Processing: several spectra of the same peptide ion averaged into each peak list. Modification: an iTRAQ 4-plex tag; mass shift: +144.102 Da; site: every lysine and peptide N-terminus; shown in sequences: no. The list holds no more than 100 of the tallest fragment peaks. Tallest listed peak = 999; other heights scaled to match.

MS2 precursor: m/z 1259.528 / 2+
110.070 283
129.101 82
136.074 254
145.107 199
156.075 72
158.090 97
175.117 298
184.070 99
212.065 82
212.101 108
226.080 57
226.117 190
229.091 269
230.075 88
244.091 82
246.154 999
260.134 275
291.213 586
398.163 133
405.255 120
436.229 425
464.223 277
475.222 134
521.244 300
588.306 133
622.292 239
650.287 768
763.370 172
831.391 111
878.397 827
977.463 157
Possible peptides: {"DGFGELDVEGENNS(ph)NEINDAR": 0.99}
Molecular formula: C96[13C]3H153N29[15N]O45P; Theoretical neutral mass: 2517.0415 Da; Matched intensity: 75%; Order not fixed by the main ion series: G2-F3, E9-S14, N15-E16, N18-D19
Fragment matches: [(145.11, "tag ion"), (158.09, "y1-NH3"), (175.12, "y1"), (226.08, "int. EN-H2O"), (229.09, "int. NN"), (230.08, "int. ND"), (244.09, "int. EN"), (246.15, "y2"), (260.13, "b1"), (436.23, "a3"), (464.22, "b3"), (475.22, "y4"), (521.24, "b4"), (588.31, "y5"), (622.29, "a5"), (650.29, "b5"), (763.37, "b6"), (831.39, "y7"), (878.40, "b7"), (977.46, "b8")]

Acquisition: The material is from Plasmodium falciparum. Fragmentation type: HCD.